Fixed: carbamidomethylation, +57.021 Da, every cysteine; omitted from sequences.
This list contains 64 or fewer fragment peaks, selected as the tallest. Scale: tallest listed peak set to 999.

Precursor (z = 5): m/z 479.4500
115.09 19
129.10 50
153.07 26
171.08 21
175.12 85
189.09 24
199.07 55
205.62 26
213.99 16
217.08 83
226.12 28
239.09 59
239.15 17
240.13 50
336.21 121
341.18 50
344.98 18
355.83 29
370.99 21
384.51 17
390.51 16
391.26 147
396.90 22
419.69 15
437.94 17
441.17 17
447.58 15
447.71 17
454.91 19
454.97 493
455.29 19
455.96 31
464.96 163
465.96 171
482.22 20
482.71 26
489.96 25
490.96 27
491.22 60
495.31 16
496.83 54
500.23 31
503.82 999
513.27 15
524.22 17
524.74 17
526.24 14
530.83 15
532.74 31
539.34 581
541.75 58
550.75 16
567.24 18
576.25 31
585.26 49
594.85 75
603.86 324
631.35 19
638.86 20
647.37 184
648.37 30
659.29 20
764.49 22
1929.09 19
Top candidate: QKTPGNGDGGSTSEAPQPPRKKR (confidence 0.90)
Chemical formula: C98H165N35O35
Theoretical neutral mass: 2392.2207 Da
Error: -3.0 ppm
Explained intensity: 67%
Source protein: Mortality factor 4-like protein 2 (MORF4L2, Q15014)
Residues: 80-102
Residues whose order the peaks leave open: Q1-S11, P18-K22
Peak identities: y1 (175.12); y6²⁺ (391.26); y7²⁺ (455.29); y8²⁺ (503.82); y8³⁺ (336.21); y9²⁺ (539.34); y10²⁺ (603.86); y11²⁺ (647.37); b11²⁺ (500.23); b12²⁺ (550.75); y6-NH3 (764.49); y8-NH3²⁺ (495.31); y9-NH3²⁺ (530.83); y10-H2O²⁺ (594.85); y11-NH3²⁺ (638.86); b2-H2O (239.15); b2-NH3 (240.13); b3-NH3 (341.18); b9-NH3²⁺ (419.69); b10-H2O²⁺ (447.71); b11-H2O²⁺ (491.22); b12-H2O²⁺ (541.75); b13-H2O²⁺ (585.26); internal ST-H2O (171.08); internal ST (189.09); internal SE-H2O (199.07); internal SE (217.08); internal PQ (226.12); internal PGNGD (441.17)

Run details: Taxon: Homo sapiens. Peptides were produced with trypsin as the protease. Fragmentation was carried out by HCD.